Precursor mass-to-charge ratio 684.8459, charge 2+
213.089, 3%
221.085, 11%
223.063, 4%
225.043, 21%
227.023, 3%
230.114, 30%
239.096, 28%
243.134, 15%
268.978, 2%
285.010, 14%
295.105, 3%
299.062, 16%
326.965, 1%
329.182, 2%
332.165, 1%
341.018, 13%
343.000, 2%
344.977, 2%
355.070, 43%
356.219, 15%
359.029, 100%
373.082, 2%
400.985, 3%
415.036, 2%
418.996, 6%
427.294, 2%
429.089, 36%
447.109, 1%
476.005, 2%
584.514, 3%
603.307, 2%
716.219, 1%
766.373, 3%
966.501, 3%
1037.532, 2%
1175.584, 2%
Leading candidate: AIM[Oxidation]AK[Lactyl]YDLEAR (weak)
Neutral mass: 1367.677 Da
Fragment assignments:
ion	m/z
b6	766.37
y7	966.50
y8	1037.53
b5	603.31
b3	332.17

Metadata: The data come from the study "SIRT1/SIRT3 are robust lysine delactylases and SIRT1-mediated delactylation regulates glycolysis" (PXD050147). The sample originates from Homo sapiens. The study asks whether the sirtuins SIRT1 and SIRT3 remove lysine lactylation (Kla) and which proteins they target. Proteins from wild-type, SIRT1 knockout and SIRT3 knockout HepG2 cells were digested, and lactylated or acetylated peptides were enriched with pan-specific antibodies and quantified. Recorded for this sample: strain: HepG2; material: cells; health: hepatoblastoma; genotype: wild type; extract: lysine lactylation peptide enrichment (pan anti-Kla). Digested with trypsin. Precursors were fragmented using HCD; instrument: Q Exactive HF.